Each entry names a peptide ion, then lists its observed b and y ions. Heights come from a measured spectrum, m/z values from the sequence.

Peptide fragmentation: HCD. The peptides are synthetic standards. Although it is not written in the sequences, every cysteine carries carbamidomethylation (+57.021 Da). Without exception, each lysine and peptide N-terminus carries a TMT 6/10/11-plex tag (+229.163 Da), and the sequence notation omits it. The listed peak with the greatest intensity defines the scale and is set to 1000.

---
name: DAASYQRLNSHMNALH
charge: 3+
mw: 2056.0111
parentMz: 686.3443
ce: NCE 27
mz_values: [951.478, 894.936, 859.418, 856.918, 802.396, 737.367, 736.876, 722.340, 668.346, 624.830, 585.281, 574.303, 511.267, 487.271, 454.241, 416.234, 345.197, 340.198, 269.161, 156.077]
intensity_values: [550, 400, 220, 10, 80, 100, 140, 10, 60, 10, 20, 10, 20, 10, 30, 10, 30, 40, 120, 1000]
assignment: ["b(15)++", "b(14)++", "b(13)++", "y(15)++", "b(12)++", "b(5)+", "b(11)++", "y(6)+", "b(10)++", "b(9)++", "y(5)+", "b(4)+", "b(7)++", "b(3)+", "y(4)+", "b(2)+", "b(1)+", "y(3)+", "y(2)+", "y(1)+"]

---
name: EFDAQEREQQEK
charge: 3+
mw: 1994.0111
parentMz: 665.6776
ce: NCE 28
mz_values: [818.910, 810.379, 687.862, 633.377, 621.308, 617.799, 553.277, 523.793, 505.318, 376.276, 359.213]
intensity_values: [83, 42, 1000, 42, 542, 83, 125, 333, 42, 167, 167]
assignment: ["y(11)++", "b(11)++", "y(9)++", "y(3)+", "b(3)+", "b(8)++", "b(7)++", "y(6)++", "y(2)+", "y(1)+", "b(1)+"]

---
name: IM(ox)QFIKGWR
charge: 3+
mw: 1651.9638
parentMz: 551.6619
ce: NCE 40
mz_values: [1163.689, 1035.630, 888.562, 775.478, 765.417, 655.866, 646.894, 618.348, 582.348, 518.319, 490.290, 444.784, 418.220, 388.242, 361.198, 343.254, 175.119]
intensity_values: [56, 97, 83, 111, 42, 42, 56, 111, 139, 111, 139, 69, 167, 83, 83, 500, 1000]
assignment: ["y(7)+", "y(6)+", "y(5)+", "y(4)+", "b(4)+", "y(8)++", "b(7)++", "b(3)+", "y(7)++", "y(6)++", "b(2)+", "y(5)++", "y(3)+", "y(4)++", "y(2)+", "b(1)+", "y(1)+"]

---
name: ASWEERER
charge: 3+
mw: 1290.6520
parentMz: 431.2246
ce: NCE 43
mz_values: [832.404, 718.348, 703.361, 589.305, 574.319, 496.233, 494.756, 460.263, 452.717, 388.239, 359.678, 304.162, 301.207, 295.156, 230.635, 175.119]
intensity_values: [40, 30, 160, 40, 300, 160, 30, 40, 50, 1000, 20, 440, 540, 560, 270, 910]
assignment: ["b(5)+", "y(5)+", "b(4)+", "y(4)+", "b(3)+", "y(7)++", "b(6)++", "y(3)+", "y(6)++", "b(2)+", "y(5)++", "y(2)+", "b(1)+", "y(4)++", "y(3)++", "y(1)+"]

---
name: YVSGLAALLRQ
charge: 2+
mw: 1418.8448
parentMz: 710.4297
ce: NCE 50
mz_values: [1027.626, 928.557, 891.514, 841.525, 820.477, 749.440, 671.420, 636.355, 600.383, 579.334, 529.346, 492.302, 416.262, 393.234, 303.178, 147.076]
intensity_values: [50, 70, 230, 30, 580, 780, 60, 1000, 60, 200, 60, 320, 100, 820, 150, 50]
assignment: ["y(10)+", "y(9)+", "b(7)+", "y(8)+", "b(6)+", "b(5)+", "y(6)+", "b(4)+", "y(5)+", "b(3)+", "y(4)+", "b(2)+", "y(3)+", "b(1)+", "y(2)+", "y(1)+"]

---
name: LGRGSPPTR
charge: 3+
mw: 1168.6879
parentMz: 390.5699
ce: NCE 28
mz_values: [614.326, 557.304, 498.295, 470.272, 447.772, 414.228, 400.276, 399.245, 373.219, 350.719, 343.254, 307.203, 279.156, 278.692, 276.167, 235.640, 175.119]
intensity_values: [170, 90, 340, 460, 100, 100, 70, 70, 310, 500, 70, 110, 20, 190, 40, 210, 1000]
assignment: ["y(6)+", "y(5)+", "b(8)++", "y(4)+", "b(7)++", "y(8)++", "b(2)+", "b(6)++", "y(3)+", "b(5)++", "b(1)+", "b(4)++", "y(5)++", "b(3)++", "y(2)+", "y(4)++", "y(1)+"]

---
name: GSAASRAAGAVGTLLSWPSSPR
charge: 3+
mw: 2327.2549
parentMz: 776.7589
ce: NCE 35
mz_values: [1599.902, 1569.838, 1512.870, 1498.801, 1427.764, 1370.743, 1299.706, 1200.637, 1143.616, 1128.632, 1077.579, 1042.568, 1029.564, 1029.052, 1021.543, 985.536, 978.026, 942.508, 929.484, 901.505, 893.494, 863.473, 830.468, 816.400, 800.454, 759.431, 756.938, 729.368, 700.396, 643.854, 603.330, 593.331, 564.820, 543.289, 516.298, 515.286, 479.767, 451.256, 446.236, 445.261, 415.738, 380.219, 374.224, 365.188, 359.204, 287.192, 272.172, 175.119]
intensity_values: [74, 130, 37, 93, 111, 56, 185, 519, 148, 74, 241, 204, 148, 130, 111, 185, 93, 130, 481, 37, 296, 56, 111, 667, 1000, 56, 648, 278, 685, 537, 74, 167, 148, 704, 167, 204, 56, 37, 74, 74, 56, 296, 56, 37, 111, 74, 222, 315]
assignment: ["b(16)+", "y(16)+", "b(15)+", "y(15)+", "y(14)+", "y(13)+", "y(12)+", "y(11)+", "y(10)+", "b(11)+", "b(21)++", "y(9)+", "b(10)+", "b(20)++", "y(21)++", "b(19)++", "y(20)++", "y(19)++", "y(8)+", "b(8)+", "b(17)++", "y(17)++", "b(7)+", "y(7)+", "b(16)++", "b(6)+", "b(15)++", "y(6)+", "b(14)++", "b(13)++", "b(5)+", "b(12)++", "b(11)++", "y(5)+", "b(4)+", "b(10)++", "b(9)++", "b(8)++", "y(4)+", "b(3)+", "b(7)++", "b(6)++", "b(2)+", "y(6)++", "y(3)+", "b(1)+", "y(2)+", "y(1)+"]